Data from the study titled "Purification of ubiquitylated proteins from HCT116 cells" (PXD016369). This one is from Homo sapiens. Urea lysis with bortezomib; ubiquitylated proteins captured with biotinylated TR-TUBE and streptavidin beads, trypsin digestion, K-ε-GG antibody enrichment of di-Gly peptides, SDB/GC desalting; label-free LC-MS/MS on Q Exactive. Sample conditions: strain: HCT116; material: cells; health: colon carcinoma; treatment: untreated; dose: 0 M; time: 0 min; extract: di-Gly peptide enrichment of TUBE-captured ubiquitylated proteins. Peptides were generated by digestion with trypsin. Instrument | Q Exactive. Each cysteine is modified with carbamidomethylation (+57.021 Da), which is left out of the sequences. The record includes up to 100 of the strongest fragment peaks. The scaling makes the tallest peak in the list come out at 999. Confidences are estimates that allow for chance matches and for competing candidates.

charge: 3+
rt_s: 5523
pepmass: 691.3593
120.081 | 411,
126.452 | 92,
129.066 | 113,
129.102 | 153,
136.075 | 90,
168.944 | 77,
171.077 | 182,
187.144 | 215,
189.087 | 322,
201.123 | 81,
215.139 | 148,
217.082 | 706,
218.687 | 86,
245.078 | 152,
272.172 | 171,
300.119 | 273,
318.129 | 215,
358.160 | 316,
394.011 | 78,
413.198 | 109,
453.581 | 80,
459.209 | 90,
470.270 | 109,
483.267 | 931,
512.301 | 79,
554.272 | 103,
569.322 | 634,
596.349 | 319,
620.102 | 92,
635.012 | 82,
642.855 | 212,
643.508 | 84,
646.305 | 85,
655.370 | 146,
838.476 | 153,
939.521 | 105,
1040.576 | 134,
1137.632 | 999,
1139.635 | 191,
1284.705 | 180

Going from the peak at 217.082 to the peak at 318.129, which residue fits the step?
gap=101.047; residue=threonine (T); residue mass=101.048

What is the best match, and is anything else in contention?
TDTLEDLFPTTK[GG]IPNPR (99%)

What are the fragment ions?
y9 at 1137.632 | y4 at 483.267 | b2 at 217.082 | y9 2+ at 569.322 | Imm-F at 120.081 | a2 at 189.087 | y5 at 596.349 | internal LED at 358.160 | b3-H2O at 300.119 | b3 at 318.129 | internal TL-CO at 187.144 | y10 2+ at 642.855 | y10 at 1284.705 | y2 at 272.172 | y6 at 838.476 | internal ED at 245.078 | internal TL at 215.139 | y8 at 1040.576 | b4-H2O at 413.198 | y7 2+ at 470.270 | y7 at 939.521 | internal DTLE at 459.209

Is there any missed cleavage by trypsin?
Missed cleavages: none.

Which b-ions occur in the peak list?
b2 and b3.

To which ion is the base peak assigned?
The peak at m/z 1137.632 is assigned to y9, which represents the last 9 residues (PTTKIPNPR), charge 1+.

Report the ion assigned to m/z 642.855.
m/z 642.855: y10 2+, the last 10 residues (FPTTKIPNPR), charge 2+.